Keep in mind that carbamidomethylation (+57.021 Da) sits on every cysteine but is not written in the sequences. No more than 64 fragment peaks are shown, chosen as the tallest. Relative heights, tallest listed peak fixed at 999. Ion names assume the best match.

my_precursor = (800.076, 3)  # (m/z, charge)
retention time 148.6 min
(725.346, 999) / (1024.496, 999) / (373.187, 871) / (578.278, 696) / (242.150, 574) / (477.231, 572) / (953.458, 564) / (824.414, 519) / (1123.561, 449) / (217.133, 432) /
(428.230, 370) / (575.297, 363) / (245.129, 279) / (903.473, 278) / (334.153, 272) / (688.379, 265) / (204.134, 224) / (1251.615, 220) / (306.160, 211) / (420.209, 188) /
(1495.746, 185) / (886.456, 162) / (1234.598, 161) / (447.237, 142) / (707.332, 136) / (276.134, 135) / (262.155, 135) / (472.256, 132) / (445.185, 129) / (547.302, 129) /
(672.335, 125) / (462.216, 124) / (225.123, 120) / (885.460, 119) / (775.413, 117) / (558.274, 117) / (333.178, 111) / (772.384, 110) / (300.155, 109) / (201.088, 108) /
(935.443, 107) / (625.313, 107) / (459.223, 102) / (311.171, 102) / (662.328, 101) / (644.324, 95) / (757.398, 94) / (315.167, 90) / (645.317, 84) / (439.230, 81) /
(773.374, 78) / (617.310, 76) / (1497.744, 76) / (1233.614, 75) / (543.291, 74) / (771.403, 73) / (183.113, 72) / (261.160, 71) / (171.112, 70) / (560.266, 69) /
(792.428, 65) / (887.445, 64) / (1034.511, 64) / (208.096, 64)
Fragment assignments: 204.134: y2 +GK, 333.178: y3 +E, 420.209: y4 +S, 477.231: y5 +G, 578.278: y6 +T, 725.346: y7 +F, 824.414: y8 +V, 953.458: y9 +E, 1024.496: y10 +A, 1123.561: y11 +V, 1251.615: y12 +Q, 1495.746: y14 +PF, 242.150: b2 +IQ, 428.230: b3 +W, 575.297: b4 +F, 688.379: b5 +L, 775.413: b6 +S, 903.473: b7 +Q, 315.167: y3-H2O, 459.223: y5-H2O, 560.266: y6-H2O, 707.332: y7-H2O, 935.443: y9-H2O, 1233.614: y12-H2O, 1234.598: y12-NH3, 617.310: y12-H2O++, 225.123: b2-NH3, 558.274: b4-NH3, 757.398: b6-H2O, 885.460: b7-H2O, 547.302: a4, 171.112: int. VA, 201.088: int. AE, 217.133: int. PF-CO, 245.129: int. PF, 261.160: int. FL, 276.134: int. FQ, 300.155: int. VAE, 306.160: int. WF-CO, 334.153: int. WF, 373.187: int. QPF, 447.237: int. WFL, 462.216: int. QWF, 472.256: int. PFQV, 543.291: int. PFQVA, 672.335: int. PFQVAE
Candidates, best first:
- IQWFLSQPFQVAEVFTGSEGK: 99%
PTMs: none
Formula: C113H164N26O32
Calculated monoisotopic mass: 2397.2005 Da
Explained intensity: 88%
Bonds covered: 17 of 20
Neutral mass: 2397.206 Da
Order not shown by the fragments: I1-Q2, P8-F9, G20-K21

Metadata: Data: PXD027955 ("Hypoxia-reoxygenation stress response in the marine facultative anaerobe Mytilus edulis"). Organism of origin: Mytilus edulis. The sample: material: digestive gland mitochondria; extract: phosphoprotein enrichment; treatment: normoxic control. Proteolysis was carried out with trypsin. MS used: Q Exactive.